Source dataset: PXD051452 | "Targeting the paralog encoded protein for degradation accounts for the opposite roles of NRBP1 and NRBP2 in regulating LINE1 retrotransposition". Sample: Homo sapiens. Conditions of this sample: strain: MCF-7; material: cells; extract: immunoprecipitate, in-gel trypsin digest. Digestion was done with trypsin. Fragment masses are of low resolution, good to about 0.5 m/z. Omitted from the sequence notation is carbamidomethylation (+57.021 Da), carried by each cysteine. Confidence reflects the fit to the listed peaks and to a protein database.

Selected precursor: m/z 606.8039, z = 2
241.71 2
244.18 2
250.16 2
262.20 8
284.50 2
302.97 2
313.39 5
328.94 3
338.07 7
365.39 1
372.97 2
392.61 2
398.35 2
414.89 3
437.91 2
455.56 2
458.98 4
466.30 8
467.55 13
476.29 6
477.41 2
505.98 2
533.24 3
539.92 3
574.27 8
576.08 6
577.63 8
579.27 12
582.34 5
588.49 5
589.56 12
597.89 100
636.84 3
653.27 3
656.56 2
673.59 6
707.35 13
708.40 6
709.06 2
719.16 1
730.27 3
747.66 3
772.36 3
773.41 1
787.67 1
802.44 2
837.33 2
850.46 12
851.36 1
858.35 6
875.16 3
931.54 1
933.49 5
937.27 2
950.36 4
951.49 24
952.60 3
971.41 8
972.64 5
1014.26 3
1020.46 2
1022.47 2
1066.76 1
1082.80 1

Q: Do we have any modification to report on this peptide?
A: Yes, it carries methylation on E4.

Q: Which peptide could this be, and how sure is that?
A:
  FNTE[Methyl]QIQYR (probable)

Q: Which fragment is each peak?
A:
- 338.07: y2+ +YR
- 466.30: y3+ +Q
- 579.27: y4+ +I
- 707.35: y5+ +Q
- 850.46: y6+ +E[Methyl]
- 951.49: y7+ +T
- 476.29: y7++
- 262.20: b2+ +FN
- 933.49: y7-H2O+
- 467.55: y7-H2O++
- 244.18: b2-H2O+
- 730.27: b6-NH3+
- 858.35: b7-NH3+
- 1020.46: b8-H2O+
- 597.89: precursor-H2O++
- 708.40: y5+ M+1
- 851.36: y6+ M+1
- 952.60: y7+ M+1

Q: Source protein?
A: Protein FAM83B (FAM83B, Q5T0W9), residues 889 to 897.

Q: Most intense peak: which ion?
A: Ion: precursor-H2O++. m/z: 597.89. Corresponds to the whole peptide after loss of water.

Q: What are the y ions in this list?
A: y2, y3, y4, y5, y6 and y7.